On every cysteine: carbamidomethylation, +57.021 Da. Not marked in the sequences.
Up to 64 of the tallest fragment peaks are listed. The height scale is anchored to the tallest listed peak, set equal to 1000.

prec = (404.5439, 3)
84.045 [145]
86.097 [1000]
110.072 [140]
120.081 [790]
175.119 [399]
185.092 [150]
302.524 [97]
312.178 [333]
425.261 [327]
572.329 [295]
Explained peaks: 175.119 -> y1 | 312.178 -> y2 | 425.261 -> y3 | 572.329 -> y4 | 185.092 -> a2 | 84.045 -> immonium Q-NH3 | 86.097 -> immonium L/I | 110.072 -> immonium H | 120.081 -> immonium F
Assignment: DPQADLFLHR (prob. 0.90)
Mods: none | Formula: C54H82N16O16 | Calculated mass: 1210.6095 Da | Precursor error: +0.3 ppm | Bond coverage: 4 of 9 | Protein: Glutamate--tRNA ligase (gltX, A0A4Y4B246) | Neutral mass: 1210.610 Da

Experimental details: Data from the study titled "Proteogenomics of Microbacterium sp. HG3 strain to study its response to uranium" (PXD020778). Sample source (organism): Microbacterium sp. Conditions of this sample: strain: HG3. Proteins were subjected to digestion with trypsin. Source instrument: Q Exactive HF.